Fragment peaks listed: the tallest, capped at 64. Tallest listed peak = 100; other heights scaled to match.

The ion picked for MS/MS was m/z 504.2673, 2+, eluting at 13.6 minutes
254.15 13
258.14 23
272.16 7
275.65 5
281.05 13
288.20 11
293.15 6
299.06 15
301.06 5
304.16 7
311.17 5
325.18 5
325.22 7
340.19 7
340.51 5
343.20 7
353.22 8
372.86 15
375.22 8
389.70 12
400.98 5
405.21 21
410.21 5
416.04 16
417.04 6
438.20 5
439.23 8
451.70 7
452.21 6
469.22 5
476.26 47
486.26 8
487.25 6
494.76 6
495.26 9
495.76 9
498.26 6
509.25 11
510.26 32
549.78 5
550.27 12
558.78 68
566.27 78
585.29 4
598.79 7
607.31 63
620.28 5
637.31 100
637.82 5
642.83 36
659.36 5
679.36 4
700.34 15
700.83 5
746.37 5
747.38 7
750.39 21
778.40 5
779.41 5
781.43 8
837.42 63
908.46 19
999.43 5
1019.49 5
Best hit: VASLAGGYNR - 0.99
Modified residues: none | Elemental formula: C43H70N14O14 | Precursor mass error: +0.5 ppm | Matched intensity: 39% | Bond coverage: 6 of 9 | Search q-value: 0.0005
Annotation: internal ASL-H2O 254.15 | b3 258.14 | internal ASL 272.16 | internal ASLA 343.20 | b4-H2O 353.22 | y8-H2O^2 410.21 | prec-H2O^2 495.26 | prec-NH3^2 495.76 | y4 509.25 | y5 566.27 | y6-NH3 620.28 | y6 637.31 | y7 750.39 | y8 837.42 | y9 908.46

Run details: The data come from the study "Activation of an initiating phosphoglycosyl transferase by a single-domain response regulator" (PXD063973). Sample species: Myxococcus xanthus DK 1622. Sample details: strain: DK1622 background; material: cells. The proteins were cleaved with trypsin. The mass spectrometer used was Orbitrap Exploris 480, with HCD as the fragmentation method.